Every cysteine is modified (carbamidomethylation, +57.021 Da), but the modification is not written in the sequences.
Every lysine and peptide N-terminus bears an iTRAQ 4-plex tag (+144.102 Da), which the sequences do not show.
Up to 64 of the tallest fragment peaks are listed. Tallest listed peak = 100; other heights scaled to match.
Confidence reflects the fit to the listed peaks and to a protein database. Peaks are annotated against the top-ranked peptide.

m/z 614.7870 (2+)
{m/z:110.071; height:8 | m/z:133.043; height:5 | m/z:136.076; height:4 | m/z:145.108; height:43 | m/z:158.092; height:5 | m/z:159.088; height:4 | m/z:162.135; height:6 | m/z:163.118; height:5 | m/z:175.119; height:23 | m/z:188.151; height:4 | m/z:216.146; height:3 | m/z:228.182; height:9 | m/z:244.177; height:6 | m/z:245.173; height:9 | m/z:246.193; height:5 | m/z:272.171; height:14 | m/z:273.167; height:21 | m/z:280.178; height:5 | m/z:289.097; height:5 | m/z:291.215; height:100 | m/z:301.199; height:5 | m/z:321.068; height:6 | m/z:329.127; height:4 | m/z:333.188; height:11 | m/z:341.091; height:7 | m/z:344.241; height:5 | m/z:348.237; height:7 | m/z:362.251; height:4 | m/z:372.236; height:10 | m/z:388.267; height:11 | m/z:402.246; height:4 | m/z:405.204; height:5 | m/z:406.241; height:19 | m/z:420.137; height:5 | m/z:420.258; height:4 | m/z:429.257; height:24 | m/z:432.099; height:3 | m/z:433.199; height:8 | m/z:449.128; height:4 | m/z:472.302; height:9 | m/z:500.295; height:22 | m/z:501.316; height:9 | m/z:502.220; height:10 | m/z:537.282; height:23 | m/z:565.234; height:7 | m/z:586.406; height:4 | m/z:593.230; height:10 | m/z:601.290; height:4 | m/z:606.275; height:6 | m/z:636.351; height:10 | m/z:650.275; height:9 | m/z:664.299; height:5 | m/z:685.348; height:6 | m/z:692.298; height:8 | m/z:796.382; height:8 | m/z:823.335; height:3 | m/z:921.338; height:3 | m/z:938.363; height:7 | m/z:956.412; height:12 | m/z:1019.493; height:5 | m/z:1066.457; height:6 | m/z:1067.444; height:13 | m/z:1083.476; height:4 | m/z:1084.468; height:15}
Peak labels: 133.043 -> immonium C(cam), 145.108 -> intact tag, 245.173 -> a1, 273.167 -> b1, 291.215 -> y1, 405.204 -> a2, 406.241 -> y2, 420.137 -> internal-CCV, 433.199 -> b2, 537.282 -> y3, 565.234 -> a3, 593.230 -> b3, 606.275 -> prec-NH3^2+, 636.351 -> y4, 664.299 -> a4, 692.298 -> b4, 796.382 -> y5, 823.335 -> b5, 921.338 -> b6-NH3, 938.363 -> b6, 956.412 -> y6
First choice: QCCVMDK - 99%
Modifications: only the fixed ones; Molecular formula: C43[13C]6H85N13[15N]2O15S3; Precursor error: -4.8 ppm; Explained intensity: 49%; Cleavages seen: 6 of 6; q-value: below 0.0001; Protein match: Uroplakin-1b (Upk1b, Q9Z2C6); Protein's organism: Mus musculus; Measured neutral mass: 1227.559 Da

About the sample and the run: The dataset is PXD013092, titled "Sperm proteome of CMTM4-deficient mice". The sample is from Mus musculus. Conditions of this sample: material: sperm; itraq mix: Cmtm4 knockout and wild type. The proteins underwent trypsin digestion. The instrument in this experiment was Q Exactive.